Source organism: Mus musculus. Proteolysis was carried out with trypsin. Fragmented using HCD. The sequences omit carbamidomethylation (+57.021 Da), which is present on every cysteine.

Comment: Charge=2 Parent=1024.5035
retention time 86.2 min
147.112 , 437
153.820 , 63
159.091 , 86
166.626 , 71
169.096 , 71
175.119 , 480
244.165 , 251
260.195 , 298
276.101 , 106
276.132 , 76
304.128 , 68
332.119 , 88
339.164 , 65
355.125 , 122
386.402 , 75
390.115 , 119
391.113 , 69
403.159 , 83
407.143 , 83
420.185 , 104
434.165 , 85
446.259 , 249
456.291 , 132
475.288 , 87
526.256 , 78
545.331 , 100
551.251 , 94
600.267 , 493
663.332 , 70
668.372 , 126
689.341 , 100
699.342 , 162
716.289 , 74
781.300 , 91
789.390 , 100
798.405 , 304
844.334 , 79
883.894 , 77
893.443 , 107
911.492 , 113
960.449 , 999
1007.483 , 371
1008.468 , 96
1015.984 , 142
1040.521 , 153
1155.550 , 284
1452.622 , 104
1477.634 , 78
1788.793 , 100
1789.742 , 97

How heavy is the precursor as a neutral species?
Multiplying (m/z − 1.00728) by 2 gives a neutral mass of 2046.992 Da.

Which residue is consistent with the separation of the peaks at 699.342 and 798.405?
Observed 99.063, residue mass 99.068, matched to valine (V).

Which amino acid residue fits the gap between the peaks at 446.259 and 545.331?
The interval measures 99.072 and matches valine (V), residue mass 99.068.

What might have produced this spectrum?
DRNVDVVLEDSCTVGEIK 99%

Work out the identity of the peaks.
  147.112 y1+
  260.195 y2+
  446.259 y4+
  545.331 y5+
  600.267 b5+
  699.342 b6+
  789.390 y7-NH3+
  798.405 b7+
  893.443 y8+
  911.492 b8+
  1008.468 y9+
  1015.984 p-NH3++
  1040.521 b9+
  1155.550 b10+
  1788.793 b16+

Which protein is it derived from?
FAS-associated factor 1 (Faf1, P54731), residues 108 to 125.

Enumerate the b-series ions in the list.
b5, b6, b7, b8, b9, b10 and b16.